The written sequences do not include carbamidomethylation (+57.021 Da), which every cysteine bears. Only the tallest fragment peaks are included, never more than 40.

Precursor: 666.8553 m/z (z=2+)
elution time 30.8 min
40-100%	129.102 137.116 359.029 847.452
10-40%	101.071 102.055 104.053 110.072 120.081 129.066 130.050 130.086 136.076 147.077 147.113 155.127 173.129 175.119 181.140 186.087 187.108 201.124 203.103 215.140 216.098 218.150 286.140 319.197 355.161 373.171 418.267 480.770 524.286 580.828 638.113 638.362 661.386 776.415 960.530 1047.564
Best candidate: [Carbamyl]-ELSLADKDVTAK (confidence 0.99)
Molecular formula: C56H97N15O22 | Precursor error: +2.1 ppm | Share of listed intensity explained: 50% | Protein: Protein AHNAK2 (AHNAK2, Q8IVF2) | Position in protein: 1148-1159 | Precursor neutral mass: 1331.696 Da
Assigned peaks: 102.06 [Imm-E]; 129.10 [y1-H2O]; 130.09 [y1-NH3]; 147.11 [y1]; 201.12 [y2-NH3]; 218.15 [y2]; 286.14 [b2]; 319.20 [y3]; 355.16 [b3-H2O]; 373.17 [b3]; 418.27 [y4]; 480.77 [y9^2+]; 524.29 [y10^2+]; 580.83 [y11^2+]; 661.39 [y6]; 776.42 [y7]; 847.45 [y8]; 960.53 [y9]; 1047.56 [y10]

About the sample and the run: The sample analysed here came from Homo sapiens. Sample details: material: cell lysate; method: SILAC, Q Exactive; silac pair: MCF-10A vs MCF-7. Tandem mass spectra were obtained by HCD.